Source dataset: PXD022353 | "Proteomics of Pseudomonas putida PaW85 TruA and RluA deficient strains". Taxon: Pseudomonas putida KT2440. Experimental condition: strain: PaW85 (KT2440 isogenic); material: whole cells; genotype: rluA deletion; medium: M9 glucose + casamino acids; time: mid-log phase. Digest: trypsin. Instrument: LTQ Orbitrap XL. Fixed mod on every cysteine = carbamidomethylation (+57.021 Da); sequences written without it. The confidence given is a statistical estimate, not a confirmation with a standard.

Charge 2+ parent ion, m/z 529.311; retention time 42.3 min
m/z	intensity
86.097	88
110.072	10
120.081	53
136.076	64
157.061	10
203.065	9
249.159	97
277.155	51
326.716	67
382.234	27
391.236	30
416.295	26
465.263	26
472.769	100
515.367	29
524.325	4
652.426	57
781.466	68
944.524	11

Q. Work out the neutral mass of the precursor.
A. M = (m/z − 1.00728) × 2 = 1056.607 Da.

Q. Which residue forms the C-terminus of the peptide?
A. K, that is, lysine.

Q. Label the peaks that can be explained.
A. imm(L/I) (86.097); imm(H) (110.072); imm(Y) (136.076); a2+ (249.159); b2+ (277.155); y5++ (326.716); y6-H2O++ (382.234); y6++ (391.236); y3+ (416.295); y7++ (472.769); y4+ (515.367); y5+ (652.426); y6+ (781.466); y7+ (944.524)

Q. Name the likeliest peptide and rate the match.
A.
#1 IYEHVLRK (99%)

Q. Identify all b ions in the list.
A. b2.